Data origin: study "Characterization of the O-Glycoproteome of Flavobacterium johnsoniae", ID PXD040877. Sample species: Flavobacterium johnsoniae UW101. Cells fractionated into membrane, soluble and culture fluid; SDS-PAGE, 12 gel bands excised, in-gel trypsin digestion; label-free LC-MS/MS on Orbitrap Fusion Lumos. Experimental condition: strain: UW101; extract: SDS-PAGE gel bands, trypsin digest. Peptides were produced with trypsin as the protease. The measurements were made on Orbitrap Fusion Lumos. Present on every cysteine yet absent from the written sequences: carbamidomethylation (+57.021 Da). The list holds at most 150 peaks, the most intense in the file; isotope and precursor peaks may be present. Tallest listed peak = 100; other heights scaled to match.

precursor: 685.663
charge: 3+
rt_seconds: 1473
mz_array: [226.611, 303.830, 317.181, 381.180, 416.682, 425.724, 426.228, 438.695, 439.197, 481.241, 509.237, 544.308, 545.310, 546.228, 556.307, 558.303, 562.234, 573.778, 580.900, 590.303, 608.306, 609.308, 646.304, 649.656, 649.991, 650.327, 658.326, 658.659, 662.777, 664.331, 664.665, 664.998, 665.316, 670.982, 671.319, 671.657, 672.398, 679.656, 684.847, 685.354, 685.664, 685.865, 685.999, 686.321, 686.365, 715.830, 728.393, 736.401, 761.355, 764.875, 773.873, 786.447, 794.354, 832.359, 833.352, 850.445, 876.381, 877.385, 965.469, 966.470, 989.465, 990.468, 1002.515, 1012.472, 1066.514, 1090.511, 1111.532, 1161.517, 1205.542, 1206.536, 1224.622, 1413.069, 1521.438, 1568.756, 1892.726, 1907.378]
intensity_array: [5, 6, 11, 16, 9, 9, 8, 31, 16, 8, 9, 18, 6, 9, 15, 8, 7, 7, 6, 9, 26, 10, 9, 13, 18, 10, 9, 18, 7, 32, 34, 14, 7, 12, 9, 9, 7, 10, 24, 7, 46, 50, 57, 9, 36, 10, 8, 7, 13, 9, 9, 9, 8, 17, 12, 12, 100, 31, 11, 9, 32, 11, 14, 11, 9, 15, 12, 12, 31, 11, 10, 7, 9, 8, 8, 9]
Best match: (+26)-TGYREQDLTDNKVQSM(ox)K
Probability: 0.65
Peak annotations: 317.181 y3-CH4SO, 381.180 y3, 425.724 y7++, 426.228 y7++ M+1, 438.695 b7++, 439.197 b7++ M+1, 509.237 y4, 544.308 y5-CH4SO, 545.310 y5-CH4SO M+1, 558.303 y10-CH4SO++, 590.303 y10++, 608.306 y5, 609.308 y5 M+1, 664.331 precursor-CH4SO+++, 664.665 precursor-CH4SO+++ M+1, 664.998 precursor-CH4SO+++ M+2, 672.398 y6-CH4SO, 679.656 precursor-H2O+++, 685.664 precursor+++, 685.999 precursor+++ M+1, 715.830 b12-NH3++, 736.401 y6, 761.355 b6, 764.875 b13-H2O++, 773.873 b13++, 786.447 y7-CH4SO, 850.445 y7, 876.381 b7, 877.385 b7 M+1, 965.469 y8, 966.470 y8 M+1, 989.465 b8, 990.468 b8 M+1, 1002.515 y9-CH4SO, 1066.514 y9, 1090.511 b9, 1205.542 b10, 1206.536 b10 M+1